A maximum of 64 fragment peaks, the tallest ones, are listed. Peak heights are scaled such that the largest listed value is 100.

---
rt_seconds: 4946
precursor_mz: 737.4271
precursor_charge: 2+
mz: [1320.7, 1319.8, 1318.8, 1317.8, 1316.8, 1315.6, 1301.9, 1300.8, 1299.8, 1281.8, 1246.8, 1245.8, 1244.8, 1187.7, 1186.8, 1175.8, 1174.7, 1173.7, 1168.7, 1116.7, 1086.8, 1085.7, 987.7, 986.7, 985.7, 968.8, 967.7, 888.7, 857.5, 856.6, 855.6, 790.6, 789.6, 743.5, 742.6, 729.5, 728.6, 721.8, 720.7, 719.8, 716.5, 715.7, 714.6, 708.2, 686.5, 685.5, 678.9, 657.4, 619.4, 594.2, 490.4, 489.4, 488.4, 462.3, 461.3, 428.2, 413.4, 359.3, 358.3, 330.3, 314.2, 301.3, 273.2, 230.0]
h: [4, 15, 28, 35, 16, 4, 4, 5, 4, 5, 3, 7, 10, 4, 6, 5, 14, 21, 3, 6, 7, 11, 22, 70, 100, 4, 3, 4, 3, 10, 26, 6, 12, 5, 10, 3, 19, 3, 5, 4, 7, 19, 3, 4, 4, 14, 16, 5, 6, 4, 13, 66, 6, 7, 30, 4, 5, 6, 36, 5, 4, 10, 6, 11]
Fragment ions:
- y4, 488.4
- y5, 619.4
- y7, 789.6
- y8, 888.7
- y9, 985.7
- y10, 1116.7
- y11, 1173.7
- b1, 301.3
- b2, 358.3
- b3, 489.4
- b5, 685.5
- b6, 742.6
- b7, 855.6
- b9, 1085.7
- b10, 1186.8
- b11, 1299.8
- y9-H2O, 967.7
- b10-H2O, 1168.7
- b11-H2O, 1281.8
- a1, 273.2
- a2, 330.3
- a3, 461.3
- a5, 657.4
- precursor-H2O^2, 728.6
- b2 iso1, 359.3
- b3 iso1, 490.4
- b5 iso1, 686.5
- b6 iso1, 743.5
- y7 iso1, 790.6
- b7 iso1, 856.6
- b9 iso1, 1086.8
- y11 iso1, 1174.7
- b10 iso1, 1187.7
Best match: [+229.1629]-AGMPVGLMVTLR
Probability correct: 99%
Competing matches: none
Modified residues: a TMT 6/10/11-plex tag on the N-terminus
Calculated mass: 1472.8410 Da
Precursor mass error: -0.9 ppm
Explained intensity: 59%
Bond coverage: 11 of 11
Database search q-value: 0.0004
Protein's organism: Synechococcus elongatus
Precursor neutral mass: 1472.840 Da
Stretches of unproven order: none

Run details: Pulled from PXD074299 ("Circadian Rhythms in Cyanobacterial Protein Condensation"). Taxonomy: Synechococcus elongatus PCC 7942 = FACHB-805. Sample details: strain: PCC 7942; time: dusk; extract: soluble supernatant fraction. Cleavage enzyme: trypsin. Instrument: Orbitrap Fusion Lumos (fragmentation by CID). The fragment scans are low resolution (about ±0.5 m/z).